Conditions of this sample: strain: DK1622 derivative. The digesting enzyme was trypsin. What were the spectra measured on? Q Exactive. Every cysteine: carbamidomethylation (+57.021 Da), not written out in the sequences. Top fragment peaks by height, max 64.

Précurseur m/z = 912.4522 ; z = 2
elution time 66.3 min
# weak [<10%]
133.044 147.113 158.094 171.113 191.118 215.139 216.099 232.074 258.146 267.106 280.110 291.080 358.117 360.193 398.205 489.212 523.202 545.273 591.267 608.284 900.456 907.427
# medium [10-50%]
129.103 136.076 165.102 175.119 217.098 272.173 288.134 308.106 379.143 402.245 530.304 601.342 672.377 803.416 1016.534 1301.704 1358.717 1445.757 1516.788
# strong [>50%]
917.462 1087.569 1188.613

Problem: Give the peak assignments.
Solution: y1 +R at 175.119, y3 +QV at 402.245, y4 +Q at 530.304, y5 +A at 601.342, y6 +A at 672.377, y7 +M at 803.416, y8 +N at 917.462, y9 +V at 1016.534, y10 +A at 1087.569, y11 +T at 1188.613, y12 +L at 1301.704, y13 +G at 1358.717, y14 +S at 1445.757, y15 +A at 1516.788, b2 +FC at 308.106, b3 +A at 379.143, b5 +SG at 523.202, b9 at 907.427, y1-NH3 at 158.094, a2 at 280.110, internal-GL at 171.113, internal-LT at 215.139, internal-ASG at 216.099, internal-CA at 232.074, internal-SGL at 258.146, C(cam) immonium at 133.044

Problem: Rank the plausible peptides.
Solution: FCASGLTAVNMAAQQVR (99%)

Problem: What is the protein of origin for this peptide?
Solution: Acetyl-CoA acetyltransferase family protein (MXAN_6988, Q1CWX1), residues 91 to 107.

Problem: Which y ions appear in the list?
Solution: y1, y3, y4, y5, y6, y7, y8, y9, y10, y11, y12, y13, y14 and y15.